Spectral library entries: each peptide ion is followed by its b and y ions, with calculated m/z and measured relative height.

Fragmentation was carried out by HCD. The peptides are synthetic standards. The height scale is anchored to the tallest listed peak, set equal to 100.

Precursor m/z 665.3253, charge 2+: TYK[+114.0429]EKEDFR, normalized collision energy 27
<peaks>
322.187;100 y2
1008.463;72 b7
533.270;37 y7++
823.394;24 y6
507.256;18 b3
1065.532;18 y7
614.801;14 y8++
694.352;13 y5
566.257;8 y4
636.299;7 b4
893.436;6 b6
175.119;4 y1
265.118;4 b2
437.214;4 y3
</peaks>

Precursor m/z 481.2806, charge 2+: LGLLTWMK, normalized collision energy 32
<peaks>
848.470;100 y7
565.280;58 y4
678.364;58 y5
147.113;39 y1
791.448;31 y6
278.153;27 y2
171.113;26 b2
464.233;25 y3
284.197;17 b3
</peaks>

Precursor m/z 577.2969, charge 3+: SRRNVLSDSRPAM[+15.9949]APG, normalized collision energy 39
<peaks>
173.092;100 y2
464.752;52 b8++
257.646;11 b4++
200.624;5 b3++
244.129;5 y3
307.180;5 b5++
586.318;5 b10++
363.722;4 b6++
802.388;4 y8
928.496;4 b8
407.238;2 b7++
508.268;2 b9++
559.254;2 y6
670.363;2 b12++
634.845;1 b11++
1004.447;1 y10
</peaks>

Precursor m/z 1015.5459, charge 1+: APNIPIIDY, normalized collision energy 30
<peaks>
620.329;100 y5
283.140;73 b3
396.224;67 b4
606.361;25 b6
410.192;22 y3
493.277;15 b5
297.108;12 y2
719.445;11 b7
169.097;9 b2
182.081;8 y1
733.413;7 y6
834.472;5 b8
944.509;3 y8
523.276;2 y4
</peaks>

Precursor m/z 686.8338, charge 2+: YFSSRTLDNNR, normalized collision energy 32
<peaks>
403.205;100 y3
970.463;69 b8
175.119;23 y1
311.139;15 b2
732.363;15 y6
1198.549;8 b10
</peaks>

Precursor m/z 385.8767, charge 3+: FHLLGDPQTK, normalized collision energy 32
<peaks>
285.135;100 b2
398.219;82 b3
473.272;76 y4
237.140;53 y4++
248.160;27 y2
568.324;17 b5
683.351;11 b6
147.113;10 y1
376.219;10 y3
511.303;7 b4
588.299;3 y5
645.320;3 y6
</peaks>

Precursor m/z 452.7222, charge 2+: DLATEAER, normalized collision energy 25
<peaks>
676.326;100 y6
605.289;53 y5
229.118;47 b2
504.241;18 y4
300.155;10 b3
375.199;10 y3
175.119;3 y1
338.667;3 y6++
303.148;2 y5++
401.203;2 b4
304.162;1 y2
</peaks>

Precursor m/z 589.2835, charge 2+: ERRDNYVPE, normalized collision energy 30
<peaks>
467.230;100 b7++
245.113;97 y2
524.762;64 y8++
417.696;32 b6++
515.757;13 b8++
933.454;12 b7
557.279;11 b4
336.165;9 b5++
279.143;7 b4++
344.182;4 y3
892.416;4 y7
442.252;3 b3
286.151;2 b2
621.288;2 y5
834.385;2 b6
</peaks>

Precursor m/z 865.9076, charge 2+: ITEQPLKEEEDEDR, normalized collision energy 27
<peaks>
1259.575;100 y10
809.366;40 y13++
630.291;39 y10++
758.842;32 y12++
921.343;32 y7
694.320;24 y11++
419.188;21 y3
472.240;19 b4
1049.438;19 y8
175.119;18 y1
290.146;13 y2
792.301;13 y6
1312.627;12 b11
1556.696;12 b13
215.139;11 b2
1162.522;8 y9
534.215;7 y4
344.182;6 b3
663.258;6 y5
682.377;5 b6
810.472;5 b7
939.515;5 b8
1441.669;5 b12
1516.676;5 y12
525.223;4 y8++
569.293;4 b5
1197.600;4 b10
1068.557;3 b9
1387.634;3 y11
581.765;2 y9++
</peaks>

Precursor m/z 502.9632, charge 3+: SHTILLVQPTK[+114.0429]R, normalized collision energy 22
<peaks>
615.357;100 y4
665.398;54 b6
308.182;26 y4++
764.466;25 b7
382.737;20 b7++
743.416;17 y5
552.314;14 b5
892.525;7 b8
446.766;6 b8++
333.203;4 b6++
372.212;4 y5++
421.746;3 y6++
518.305;3 y3
225.098;2 b2
439.230;2 b4
641.896;2 y10++
417.257;1 y2
842.484;1 y6
</peaks>

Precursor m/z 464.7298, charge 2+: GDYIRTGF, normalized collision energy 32
<peaks>
593.341;100 y5
480.257;85 y4
756.404;60 y6
166.086;18 y1
173.056;12 b2
223.108;7 y2
336.119;7 b3
605.304;6 b5
324.155;4 y3
378.706;4 y6++
763.373;4 b7
706.352;2 b6
382.190;1 b7++
</peaks>